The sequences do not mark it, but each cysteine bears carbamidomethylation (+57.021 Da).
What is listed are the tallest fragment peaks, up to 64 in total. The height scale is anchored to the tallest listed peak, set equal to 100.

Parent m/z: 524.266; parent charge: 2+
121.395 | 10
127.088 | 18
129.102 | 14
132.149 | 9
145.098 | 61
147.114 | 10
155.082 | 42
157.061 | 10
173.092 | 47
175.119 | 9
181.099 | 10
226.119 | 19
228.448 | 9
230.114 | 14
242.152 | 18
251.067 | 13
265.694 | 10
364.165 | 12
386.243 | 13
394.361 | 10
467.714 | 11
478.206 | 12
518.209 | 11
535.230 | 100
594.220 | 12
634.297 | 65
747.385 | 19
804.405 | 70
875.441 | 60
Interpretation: ATAGLVGNGCK
How sure: very high
Modifications: only the fixed ones
Theoretical neutral mass: 1046.5179 Da
Matched intensity: 80%
From protein: deoxyribose-phosphate aldolase (AO090020000341, Q2U4H5)
Location: 206-216
Precursor neutral mass: 1046.517 Da
Order not shown by the fragments: A1-T2, G9-C10
Matched peaks:
y1-H2O	129.102
a2	145.098
y1	147.114
b2-H2O	155.082
b2	173.092
b3-H2O	226.119
internal TAG	230.114
internal AGL	242.152
y3	364.165
y4	478.206
y5-NH3	518.209
y5	535.230
y6	634.297
y7	747.385
y8	804.405
y9	875.441

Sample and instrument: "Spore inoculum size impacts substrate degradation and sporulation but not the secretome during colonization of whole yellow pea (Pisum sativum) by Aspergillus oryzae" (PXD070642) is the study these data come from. Species in the dataset: Lathyrus oleraceus and Aspergillus oryzae RIB40. Sample details: material: aqueous extract of colonized pea; time: 7 days; medium: whole yellow pea (solid-state fermentation). The proteins were cleaved with trypsin. Spectrometer: Orbitrap Exploris 480.